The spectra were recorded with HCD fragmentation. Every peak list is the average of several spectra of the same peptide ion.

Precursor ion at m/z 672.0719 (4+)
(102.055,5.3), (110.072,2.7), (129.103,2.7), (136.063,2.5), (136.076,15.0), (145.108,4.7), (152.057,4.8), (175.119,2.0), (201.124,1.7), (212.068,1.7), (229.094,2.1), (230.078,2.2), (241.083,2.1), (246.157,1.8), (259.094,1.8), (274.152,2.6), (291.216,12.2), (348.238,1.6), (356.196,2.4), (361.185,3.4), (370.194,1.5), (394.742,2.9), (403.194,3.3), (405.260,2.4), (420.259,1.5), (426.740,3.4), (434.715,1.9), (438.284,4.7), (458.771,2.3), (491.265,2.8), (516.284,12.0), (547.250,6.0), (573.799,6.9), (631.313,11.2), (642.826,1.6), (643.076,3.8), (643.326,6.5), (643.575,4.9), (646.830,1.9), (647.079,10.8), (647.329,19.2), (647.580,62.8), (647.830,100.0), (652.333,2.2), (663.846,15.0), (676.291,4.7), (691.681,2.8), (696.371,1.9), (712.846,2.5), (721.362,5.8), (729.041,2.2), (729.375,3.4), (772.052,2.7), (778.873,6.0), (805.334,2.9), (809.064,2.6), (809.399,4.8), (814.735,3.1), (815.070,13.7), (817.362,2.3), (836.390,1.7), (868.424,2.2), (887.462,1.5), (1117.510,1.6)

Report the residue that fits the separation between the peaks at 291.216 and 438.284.
The step is 147.068; phenylalanine (F) has residue mass 147.068 and matches it.

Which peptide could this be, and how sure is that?
#1 [+144.1021]-EEIK[+144.1021]QDDDYIS[+79.9663]EREEFK[+144.1021] (0.98)

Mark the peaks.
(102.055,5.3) imm E, (110.072,2.7) ?, (129.103,2.7) ?, (136.063,2.5) ?, (136.076,15.0) imm Y, (145.108,4.7) intact tag, (152.057,4.8) ?, (175.119,2.0) ?, (201.124,1.7) ?, (212.068,1.7) ?, (229.094,2.1) ?, (230.078,2.2) ?, (241.083,2.1) int EE-H2O, (246.157,1.8) a1, (259.094,1.8) int EE, (274.152,2.6) b1, (291.216,12.2) y1, (348.238,1.6) ?, (356.196,2.4) ?, (361.185,3.4) ?, (370.194,1.5) ?, (394.742,2.9) b4++, (403.194,3.3) b2, (405.260,2.4) ?, (420.259,1.5) ?, (426.740,3.4) y5++, (434.715,1.9) ?, (438.284,4.7) y2, (458.771,2.3) b5++, (491.265,2.8) y6++, (516.284,12.0) b3, (547.250,6.0) ?, (573.799,6.9) b7++, (631.313,11.2) b8++, (642.826,1.6) ?, (643.076,3.8) ?, (643.326,6.5) ?, (643.575,4.9) ?, (646.830,1.9) ?, (647.079,10.8) ?, (647.329,19.2) ?, (647.580,62.8) prec-H3PO4++++, (647.830,100.0) prec-H3PO4++++ isotope, (652.333,2.2) ?, (663.846,15.0) y9-H3PO4++, (676.291,4.7) ?, (691.681,2.8) ?, (696.371,1.9) y4, (712.846,2.5) b9++, (721.362,5.8) y10-H3PO4++, (729.041,2.2) ?, (729.375,3.4) ?, (772.052,2.7) ?, (778.873,6.0) y11-H3PO4++, (805.334,2.9) ?, (809.064,2.6) ?, (809.399,4.8) ?, (814.735,3.1) ?, (815.070,13.7) ?, (817.362,2.3) ?, (836.390,1.7) y12-H3PO4++, (868.424,2.2) b12-H3PO4++, (887.462,1.5) ?, (1117.510,1.6) ?

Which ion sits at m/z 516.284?
Assignment for m/z 516.284: b3, i.e. the first 3 residues (EEI), charge 1+.

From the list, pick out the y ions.
y1, y2, y4, y5 and y6.